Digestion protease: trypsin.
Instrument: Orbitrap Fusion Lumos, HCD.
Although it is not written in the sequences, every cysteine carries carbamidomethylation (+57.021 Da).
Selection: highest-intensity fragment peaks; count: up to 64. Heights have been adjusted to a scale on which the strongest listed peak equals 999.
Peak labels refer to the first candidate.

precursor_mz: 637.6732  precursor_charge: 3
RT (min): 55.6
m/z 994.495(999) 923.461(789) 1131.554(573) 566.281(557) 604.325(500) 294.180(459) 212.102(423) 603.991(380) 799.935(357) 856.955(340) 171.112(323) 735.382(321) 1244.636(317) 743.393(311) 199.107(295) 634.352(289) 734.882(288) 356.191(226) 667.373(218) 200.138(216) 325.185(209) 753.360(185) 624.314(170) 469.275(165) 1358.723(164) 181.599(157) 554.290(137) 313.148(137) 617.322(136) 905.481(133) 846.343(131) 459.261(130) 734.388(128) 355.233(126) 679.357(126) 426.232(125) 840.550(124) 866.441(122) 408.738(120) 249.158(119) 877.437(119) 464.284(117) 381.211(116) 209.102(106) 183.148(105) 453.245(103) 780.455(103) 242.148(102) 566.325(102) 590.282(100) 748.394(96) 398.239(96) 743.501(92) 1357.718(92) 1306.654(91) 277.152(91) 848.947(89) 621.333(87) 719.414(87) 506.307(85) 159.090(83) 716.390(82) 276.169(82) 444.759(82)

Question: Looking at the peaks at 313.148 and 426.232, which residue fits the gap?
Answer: The separation is 113.084, consistent with leucine or isoleucine (L/I) at residue mass 113.084.

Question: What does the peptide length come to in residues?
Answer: Length: 17 residues.

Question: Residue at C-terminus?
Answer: K, lysine.

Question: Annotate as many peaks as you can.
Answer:
294.180 y(2) +FK
464.284 y(4) +GL
624.314 y(5) +C
753.360 y(6) +E
866.441 y(7) +L
923.461 y(8) +G
994.495 y(9) +A
1131.554 y(10) +H
566.281 y(10)(2+)
1244.636 y(11) +I
1357.718 y(12) +I
743.393 y(13)(2+) +Q
799.935 y(14)(2+) +I
856.955 y(15)(2+) +N
905.481 y(16)(2+) +P
603.991 y(16)(3+)
199.107 b(2) +TP
313.148 b(3) +N
426.232 b(4) +I
554.290 b(5) +Q
667.373 b(6) +I
780.455 b(7) +I
459.261 b(8)(2+) +H
276.169 y(2)-18
277.152 y(2)-17
734.388 y(13)-18(2+)
734.882 y(13)-17(2+)
171.112 a(2)
398.239 a(4)
209.102 int(HA)
212.102 int(PN)
242.148 int(IQ)
325.185 int(PNI)
355.233 int(IQI)
356.191 int(NIQ)
453.245 int(PNIQ)
469.275 int(NIQI)
566.325 int(PNIQI)
604.325 y(16)(3+) iso1
735.382 y(13)-17(2+) iso1

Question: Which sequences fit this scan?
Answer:
- TPNIQIIHAGLECGLFK [secure, 99%]